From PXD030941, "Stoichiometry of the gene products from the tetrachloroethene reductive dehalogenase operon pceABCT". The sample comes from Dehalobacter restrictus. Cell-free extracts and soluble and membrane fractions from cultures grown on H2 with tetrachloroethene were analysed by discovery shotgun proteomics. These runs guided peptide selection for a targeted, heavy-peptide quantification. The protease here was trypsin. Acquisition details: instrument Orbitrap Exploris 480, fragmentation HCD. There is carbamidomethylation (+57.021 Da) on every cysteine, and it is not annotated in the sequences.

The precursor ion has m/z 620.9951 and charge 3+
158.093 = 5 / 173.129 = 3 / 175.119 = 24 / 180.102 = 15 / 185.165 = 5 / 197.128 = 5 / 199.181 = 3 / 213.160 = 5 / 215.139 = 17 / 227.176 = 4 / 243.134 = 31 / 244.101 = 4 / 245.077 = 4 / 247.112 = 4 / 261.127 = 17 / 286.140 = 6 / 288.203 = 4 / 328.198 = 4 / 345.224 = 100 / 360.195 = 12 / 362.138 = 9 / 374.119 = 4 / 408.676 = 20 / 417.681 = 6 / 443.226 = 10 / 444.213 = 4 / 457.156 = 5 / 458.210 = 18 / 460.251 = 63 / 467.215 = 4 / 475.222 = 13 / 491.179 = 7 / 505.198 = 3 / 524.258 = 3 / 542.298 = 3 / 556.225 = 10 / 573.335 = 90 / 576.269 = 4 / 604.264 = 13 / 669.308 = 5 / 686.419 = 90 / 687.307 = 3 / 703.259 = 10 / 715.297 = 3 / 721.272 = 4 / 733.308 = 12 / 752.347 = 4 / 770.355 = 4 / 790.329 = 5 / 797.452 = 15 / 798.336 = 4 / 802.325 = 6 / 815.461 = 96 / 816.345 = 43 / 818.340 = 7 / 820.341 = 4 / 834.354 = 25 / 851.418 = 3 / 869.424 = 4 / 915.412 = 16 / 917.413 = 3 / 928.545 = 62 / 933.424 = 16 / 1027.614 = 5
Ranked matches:
- IM[Oxidation]VDEETVLEILDGIR, 99%
Modifications: oxidation on M2
Mass error: +4.5 ppm
Share of listed intensity explained: 85%
Backbone bonds with an ion: 14 of 15
Protein: ATPase (GQ588_05535, A0A857DIX7)
Protein positions: 28-43
Organism: Dehalobacter restrictus
Order taken from the database: I1-M2
Peak identities:
175.119 y1
288.203 y2
345.224 y3
460.251 y4
573.335 y5
686.419 y6
815.461 y7
928.545 y8
1027.614 y9
261.127 b2
360.195 b3
475.222 b4
604.264 b5
733.308 b6
834.354 b7
933.424 b8
158.093 y1-17
328.198 y3-17
443.226 y4-17
797.452 y7-18
197.128 b2-64
669.308 b6-64
715.297 b6-18
770.355 b7-64
816.345 b7-18
869.424 b8-64
915.412 b8-18
576.269 a5
185.165 internal VL-28
199.181 internal IL-28
213.160 internal VL
215.139 internal LE-28
227.176 internal IL
243.134 internal LE
245.077 internal DE
247.112 internal M[Oxidation]V
286.140 internal LDG
362.138 internal M[Oxidation]VD
374.119 internal DEE
491.179 internal M[Oxidation]VDE